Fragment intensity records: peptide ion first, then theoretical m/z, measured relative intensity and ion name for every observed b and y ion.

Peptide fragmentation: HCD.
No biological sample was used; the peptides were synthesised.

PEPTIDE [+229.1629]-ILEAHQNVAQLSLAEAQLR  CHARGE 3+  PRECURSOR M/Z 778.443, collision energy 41
175.119/24.00 (y1+)
288.203/4.00 (y2+)
343.254/22.00 (b1+)
397.242/35.01 (b5++)
416.262/3.00 (y3+)
456.338/17.00 (b2+)
461.271/56.98 (b6++)
487.299/24.00 (y4+)
518.293/56.98 (b7++)
567.827/17.00 (b8++)
585.381/77.00 (b3+)
603.346/9.00 (b9++)
616.341/6.00 (y5+)
656.418/100.00 (b4+)
667.375/4.00 (b10++)
687.378/13.00 (y6+)
793.477/25.00 (b5+)
800.462/9.00 (y7+)
887.495/25.00 (y8+)
921.536/2.00 (b6+)
1000.579/15.00 (y9+)
1035.578/2.00 (b7+)
1128.637/11.00 (y10+)
1199.674/18.99 (y11+)
1298.743/4.00 (y12+)
1412.786/4.00 (y13+)

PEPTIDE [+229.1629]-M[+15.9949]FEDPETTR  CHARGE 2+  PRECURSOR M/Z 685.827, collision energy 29
175.119/3.00 (y1+)
377.214/7.00 (y3+)
603.310/100.00 (y5+)
653.317/13.00 (b3+)
718.337/2.00 (y6+)
768.344/54.98 (b4+)
994.439/6.00 (b6+)

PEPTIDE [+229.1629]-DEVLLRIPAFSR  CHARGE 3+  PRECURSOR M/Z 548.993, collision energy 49
175.119/60.99 (y1+)
262.151/9.00 (y2+)
289.158/3.00 (y5++)
345.197/37.99 (b1+)
409.219/10.00 (y3+)
474.240/100.00 (b2+)
478.292/31.01 (b6++)
480.257/15.00 (y4+)
534.834/3.00 (b7++)
536.835/2.00 (y9++)
573.308/81.98 (b3+)
577.309/52.00 (y5+)
583.361/5.00 (b8++)
586.369/2.00 (y10++)
618.879/4.00 (b9++)
650.890/4.00 (y11++)
686.392/40.99 (b4+)
690.393/12.00 (y6+)
799.476/9.00 (b5+)

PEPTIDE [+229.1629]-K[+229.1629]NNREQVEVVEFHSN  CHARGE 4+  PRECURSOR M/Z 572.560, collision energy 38
133.061/13.00 (y1+)
220.093/20.00 (y2+)
294.218/5.00 (b1++)
324.543/3.00 (b4+++)
351.239/2.00 (b2++)
357.152/13.00 (y3+)
367.557/3.00 (b5+++)
408.261/3.00 (b3++)
410.244/7.00 (b6+++)
443.266/5.00 (b7+++)
486.281/87.99 (b8+++)
504.220/4.00 (y4+)
519.303/95.02 (b9+++)
550.832/8.00 (b5++)
552.326/66.02 (b10+++)
595.340/100.00 (b11+++)
614.862/9.00 (b6++)
644.363/8.00 (b12+++)
664.396/10.00 (b7++)
728.917/93.02 (b8++)
778.451/79.98 (b9++)
827.986/41.99 (b10++)
892.507/77.00 (b11++)

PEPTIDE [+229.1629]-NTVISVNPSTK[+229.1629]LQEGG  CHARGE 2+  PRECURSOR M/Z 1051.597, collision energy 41
133.061/1.00 (y2+)
344.213/54.98 (b1+)
445.261/100.00 (b2+)
544.329/87.99 (b3+)
657.413/45.00 (b4+)
744.445/38.99 (b5+)
800.477/6.00 (b11++)
843.514/13.00 (b6+)
857.019/3.00 (b12++)
860.504/11.00 (y6+)
921.048/2.00 (b13++)
957.557/17.00 (b7+)
961.552/6.00 (y7+)
985.570/2.00 (b14++)
1048.584/3.00 (y8+)
1054.609/1.00 (b8+)
1145.636/18.99 (y9+)
1242.689/3.00 (b10+)
1259.679/5.00 (y10+)
1445.780/2.00 (y12+)

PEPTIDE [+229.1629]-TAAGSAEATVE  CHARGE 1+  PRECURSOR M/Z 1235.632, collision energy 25
331.218/10.00 (b1+)
402.255/21.00 (b2+)
473.292/29.00 (b3+)
530.314/15.00 (b4+)
617.346/26.00 (b5+)
688.383/41.99 (b6+)
817.425/93.02 (b7+)
888.462/85.01 (b8+)
905.421/6.00 (y10+)
989.510/85.99 (b9+)
1088.578/100.00 (b10+)